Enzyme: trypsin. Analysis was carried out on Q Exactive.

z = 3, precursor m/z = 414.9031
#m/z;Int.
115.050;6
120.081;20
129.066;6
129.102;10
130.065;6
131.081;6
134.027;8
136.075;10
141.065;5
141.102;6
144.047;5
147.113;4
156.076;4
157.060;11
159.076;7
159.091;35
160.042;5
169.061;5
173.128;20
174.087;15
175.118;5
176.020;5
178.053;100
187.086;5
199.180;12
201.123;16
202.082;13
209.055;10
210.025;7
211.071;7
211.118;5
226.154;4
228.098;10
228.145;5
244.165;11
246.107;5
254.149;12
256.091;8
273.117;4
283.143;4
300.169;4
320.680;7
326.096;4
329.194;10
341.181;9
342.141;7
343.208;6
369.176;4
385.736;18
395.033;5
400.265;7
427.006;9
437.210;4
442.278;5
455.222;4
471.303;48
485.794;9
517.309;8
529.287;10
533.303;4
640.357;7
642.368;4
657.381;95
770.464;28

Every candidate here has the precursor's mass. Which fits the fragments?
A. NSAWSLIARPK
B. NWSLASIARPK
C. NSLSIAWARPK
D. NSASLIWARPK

Answer: D (NSASLIWARPK). Matched ions (b and y): 7 for A, 4 for B, 7 for C and 12 for D.

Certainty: high
Annotation: y1-H2O (129.102), internal SA-CO (131.081), internal SA-H2O (141.065), y1 (147.113), internal SA (159.076), immonium W (159.091), internal SL-CO (173.128), a2 (174.087), internal SL (201.123), b2 (202.082), y2-H2O (226.154), internal SAS-H2O (228.098), internal AR (228.145), y2 (244.165), internal SAS (246.107), b3-NH3 (256.091), b3 (273.117), internal IW (300.169), y5-NH3++ (320.680), y5++ (329.194), b4-H2O (342.141), y6++ (385.736), y3 (400.265), y7++ (442.278), b5-H2O (455.222), y4 (471.303), y8++ (485.794), y5-NH3 (640.357), y5 (657.381), y6 (770.464)